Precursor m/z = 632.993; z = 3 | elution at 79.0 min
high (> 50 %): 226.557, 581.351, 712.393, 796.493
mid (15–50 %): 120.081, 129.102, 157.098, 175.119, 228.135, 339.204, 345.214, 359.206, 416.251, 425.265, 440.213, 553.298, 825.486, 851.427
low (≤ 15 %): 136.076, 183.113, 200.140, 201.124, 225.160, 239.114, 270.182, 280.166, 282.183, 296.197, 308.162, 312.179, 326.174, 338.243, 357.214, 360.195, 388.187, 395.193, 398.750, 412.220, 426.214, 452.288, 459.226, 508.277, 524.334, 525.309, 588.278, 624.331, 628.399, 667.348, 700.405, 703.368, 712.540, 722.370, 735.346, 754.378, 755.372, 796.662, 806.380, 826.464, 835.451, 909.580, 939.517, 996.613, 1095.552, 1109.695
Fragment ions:
  175.119 y1 +R
  667.348 y5
  754.378 y6 +S
  851.427 y7 +P
  426.214 y7^2
  1095.552 y9 +PF
  157.098 b2 +VG
  129.102 a2
  120.081 imm. F
  136.076 imm. Y
Peptide candidates:
#1 VGFFLHTPFPSSEIYR, probability 90%
Modified residues: none | Molecular formula: C92H129N21O23 | Monoisotopic mass: 1895.9570 Da | Intensity explained: 16% | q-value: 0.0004 | Observed mass: 1895.957 Da | Residues whose order the peaks leave open: V1-G2, F3-T7, P8-F9, S12-Y15
Further peaks fit a co-eluting peptide: GVLSLPALVAPTK [z=2] - b3 270.182, y3 345.214, b4 357.214, y4 416.251, y8 796.493, y9 909.580, y10 996.613, y11 1109.695

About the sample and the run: The sample was prepared from Fomitopsis pinicola. Digestion was done with trypsin. For these measurements the instrument was Orbitrap Exploris 480.